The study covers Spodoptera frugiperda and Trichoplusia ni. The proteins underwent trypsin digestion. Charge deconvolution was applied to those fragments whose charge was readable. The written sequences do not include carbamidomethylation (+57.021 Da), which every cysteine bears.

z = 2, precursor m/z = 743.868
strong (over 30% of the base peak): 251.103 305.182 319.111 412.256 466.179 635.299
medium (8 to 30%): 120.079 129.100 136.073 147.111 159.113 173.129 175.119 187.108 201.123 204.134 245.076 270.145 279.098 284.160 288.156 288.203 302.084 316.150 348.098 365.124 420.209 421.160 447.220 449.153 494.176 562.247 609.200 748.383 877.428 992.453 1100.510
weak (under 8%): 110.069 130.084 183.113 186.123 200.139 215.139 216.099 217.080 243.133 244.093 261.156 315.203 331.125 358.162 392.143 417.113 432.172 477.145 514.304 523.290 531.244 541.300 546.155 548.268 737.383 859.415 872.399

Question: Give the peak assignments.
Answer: y1 +K = 147.111 | y3 +PA = 315.203 | y4 +P = 412.256 | y5 +E = 541.300 | y8 +TDD = 872.399 | y10 +DL = 1100.510 | b2 +SV = 187.108 | b3 +T = 288.156 | y1-NH3 = 130.084 | y2-H2O = 200.139 | y2-NH3 = 201.123 | y5-H2O = 523.290 | b3-H2O = 270.145 | a2 = 159.113

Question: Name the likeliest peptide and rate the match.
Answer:
1) SVTVDLTDDEPPAK, 99%

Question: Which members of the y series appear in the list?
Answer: y1, y3, y4, y5, y8 and y10.

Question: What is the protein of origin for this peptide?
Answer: Activating transcription factor 7-interacting protein 1 (LOC118272496, A0A9R0D8Z8, Spodoptera frugiperda), residues 693 to 706; it is shared, with other genes numbering 3.

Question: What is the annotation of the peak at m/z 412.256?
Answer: m/z 412.256 is assigned as y4, that is, the last 4 residues (PPAK), charge 1+.

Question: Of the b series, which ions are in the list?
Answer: b2 and b3.